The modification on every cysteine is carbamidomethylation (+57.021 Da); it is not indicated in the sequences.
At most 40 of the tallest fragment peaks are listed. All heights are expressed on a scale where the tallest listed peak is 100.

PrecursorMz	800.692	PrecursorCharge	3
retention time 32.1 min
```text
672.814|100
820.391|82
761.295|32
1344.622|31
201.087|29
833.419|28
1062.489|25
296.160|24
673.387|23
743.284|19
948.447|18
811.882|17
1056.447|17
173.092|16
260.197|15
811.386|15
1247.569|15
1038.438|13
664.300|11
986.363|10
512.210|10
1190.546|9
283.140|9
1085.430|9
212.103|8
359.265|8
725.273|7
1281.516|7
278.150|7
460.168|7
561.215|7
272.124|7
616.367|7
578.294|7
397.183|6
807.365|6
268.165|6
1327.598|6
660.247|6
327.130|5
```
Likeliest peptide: AEAGSEDTPPTPGGANDCGGAEVIK
Estimated probability: 0.99
Modifications: only the fixed ones | Molecular formula: C97H154N28O41S | Calculated monoisotopic mass: 2399.0547 Da | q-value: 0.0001 | Source protein: General secretion pathway protein G (hofG, P73704) | Species: Synechocystis sp. | Measured neutral mass: 2399.054 Da | Residues the ladder does not order: A1-E2, G4-D7, P9-T11, G14-A15, G20-E22, I24-K25
Peak annotations: y2 260.20 | y3 359.27 | y6 616.37 | y7 673.39 | y8 833.42 | y9 948.45 | y10 1062.49 | y12 1190.55 | y13 1247.57 | y14 1344.62 | y14 2+ 672.81 | y17 2+ 820.39 | b2 201.09 | b3 272.12 | b7 660.25 | b8 761.30 | b11 1056.45 | y14-NH3 1327.60 | y14-NH3 2+ 664.30 | y17-H2O 2+ 811.39 | y17-NH3 2+ 811.88 | b8-H2O 743.28 | b11-H2O 1038.44 | a2 173.09 | int. PGG 212.10 | int. TPP-H2O 278.15 | int. PGGA 283.14 | int. TPP 296.16 | int. PGGAN 397.18 | int. PGGAND 512.21

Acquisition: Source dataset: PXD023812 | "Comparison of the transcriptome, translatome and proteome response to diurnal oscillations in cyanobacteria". The analysed material came from Synechocystis sp. PCC 6803 substr. GT-I. Sample details: strain: PCC 6803 substrain GT-I; material: cells; medium: BG-11; setting: turbidostat photobioreactor, artificial day-night light regime, 7% CO2. The digestion used trypsin. Peptides were fragmented with HCD and the spectra were recorded on Q Exactive HF.